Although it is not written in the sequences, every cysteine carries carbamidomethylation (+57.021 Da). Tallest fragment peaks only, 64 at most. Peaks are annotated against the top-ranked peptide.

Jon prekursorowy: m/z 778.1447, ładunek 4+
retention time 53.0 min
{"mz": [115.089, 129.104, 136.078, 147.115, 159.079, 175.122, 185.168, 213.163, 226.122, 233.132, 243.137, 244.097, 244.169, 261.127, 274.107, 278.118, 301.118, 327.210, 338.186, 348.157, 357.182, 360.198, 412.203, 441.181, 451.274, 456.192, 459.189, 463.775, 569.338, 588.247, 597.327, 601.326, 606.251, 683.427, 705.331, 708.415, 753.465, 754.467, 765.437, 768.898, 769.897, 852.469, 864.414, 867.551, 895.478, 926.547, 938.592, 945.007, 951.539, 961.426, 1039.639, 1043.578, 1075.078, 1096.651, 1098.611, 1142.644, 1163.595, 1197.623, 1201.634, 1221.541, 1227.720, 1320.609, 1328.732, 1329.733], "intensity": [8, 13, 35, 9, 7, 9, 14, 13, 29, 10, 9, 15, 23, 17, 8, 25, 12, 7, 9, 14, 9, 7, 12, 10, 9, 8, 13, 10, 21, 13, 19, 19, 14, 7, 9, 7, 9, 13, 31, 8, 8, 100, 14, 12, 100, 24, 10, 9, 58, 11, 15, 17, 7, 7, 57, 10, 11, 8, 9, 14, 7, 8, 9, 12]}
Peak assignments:
* 129.10 = y1-H2O
* 136.08 = immonium Y
* 147.12 = y1
* 360.20 = internal-PYV
* 456.19 = internal-PGWD
* 463.78 = y8(2+)
* 597.33 = y16(3+)
* 895.48 = y16(2+)
* 926.55 = y8
* 945.01 = y17(2+)
* 961.43 = b9
* 1039.64 = y9
* 1075.08 = y19(2+)
* 1096.65 = y10
* 1221.54 = b11
* 1320.61 = b12
Possible sequences:
1. YKGMSGYSSPYVPGWDTHGLPIEQQLAK (low)
Probably co-isolated: SADGQFVSGGSILYR [z=2] - b2 159.08, y1 175.12, b3 274.11, y2 338.19, y3 451.27, b5 459.19, b7 705.33, y6 708.42, y7 765.44, y8 852.47, y9 951.54, y10 1098.61

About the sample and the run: Recorded for this sample: material: bacterial cells; medium: meat simulation medium; time: exponential growth phase. Protease for the digest: trypsin. The peptide ions were fragmented by HCD; the mass spectrometer was Q Exactive HF-X.